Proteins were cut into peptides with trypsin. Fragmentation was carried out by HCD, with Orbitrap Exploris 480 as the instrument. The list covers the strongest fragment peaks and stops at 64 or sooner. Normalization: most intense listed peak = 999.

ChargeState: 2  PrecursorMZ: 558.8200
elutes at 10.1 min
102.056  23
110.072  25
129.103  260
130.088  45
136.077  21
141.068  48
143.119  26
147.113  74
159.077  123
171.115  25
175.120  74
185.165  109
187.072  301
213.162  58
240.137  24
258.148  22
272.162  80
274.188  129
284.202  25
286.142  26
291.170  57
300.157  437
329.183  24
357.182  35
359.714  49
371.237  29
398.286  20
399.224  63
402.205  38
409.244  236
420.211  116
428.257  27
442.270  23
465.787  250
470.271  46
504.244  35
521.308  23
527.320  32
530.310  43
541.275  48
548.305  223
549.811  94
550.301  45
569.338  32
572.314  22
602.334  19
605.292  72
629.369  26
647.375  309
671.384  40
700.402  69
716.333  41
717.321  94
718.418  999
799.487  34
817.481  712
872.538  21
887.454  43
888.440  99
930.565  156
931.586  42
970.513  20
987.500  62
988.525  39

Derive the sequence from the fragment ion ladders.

At charge 2+, a precursor m/z of 558.8200 gives a neutral mass of 1115.625 Da.

y ladder, read from the C-terminal end, beginning with water plus a proton (19.018):
y1 147.113: +128.095 = K
y3 291.170: +144.057 = maybe G + S; order not shown
y4 420.211: +129.041 = E
y5 548.305: +128.094 = K
y6 647.375: +99.070 = V
y7 718.418: +71.043 = A
y8 817.481: +99.063 = V
y9 930.565: +113.084 = L/I
MH+ minus the last y ion: 186.07 = maybe W, or A + D, or E + G; order not shown

b series, read from the N-terminus, starting from a proton (1.007):
b 187.072: +186.065 = maybe W, or A + D, or E + G; order not shown
b 300.157: +113.085 = L/I
b 399.224: +99.067 = V
b 569.338: +170.114 = maybe A + V, or G + L/I; order not shown

These steps get as far as (186.065 Da)LVAVKE(144.057 Da)K, leaving the gaps open. I and L are not distinguished.

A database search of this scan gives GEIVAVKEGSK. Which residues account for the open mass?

186.065 = GE (calculated 186.064)
144.057 = GS (calculated 144.053)
Its calculated mass is 1115.619 Da, and the precursor gives 1115.625.

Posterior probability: 99%
Peak identities:
| m/z | ion |
|---|---|
| 147.113 | y1 |
| 291.170 | y3 |
| 420.211 | y4 |
| 548.305 | y5 |
| 647.375 | y6 |
| 718.418 | y7 |
| 359.714 | y7++ |
| 817.481 | y8 |
| 409.244 | y8++ |
| 930.565 | y9 |
| 465.787 | y9++ |
| 530.310 | y10++ |
| 187.072 | b2 |
| 300.157 | b3 |
| 399.224 | b4 |
| 569.338 | b6 |
| 129.103 | y1-H2O |
| 130.088 | y1-NH3 |
| 402.205 | y4-H2O |
| 629.369 | y6-H2O |
| 700.402 | y7-H2O |
| 521.308 | y10-H2O++ |
| 159.077 | a2 |
| 272.162 | a3 |
| 549.811 | precursor-H2O++ |
| 550.301 | precursor-NH3++ |
| 143.119 | VA-CO internal |
| 171.115 | VA internal |
| 185.165 | IV-CO internal |
| 213.162 | IV internal |
| 240.137 | KE-H2O internal |
| 258.148 | KE internal |
| 102.056 | immonium E |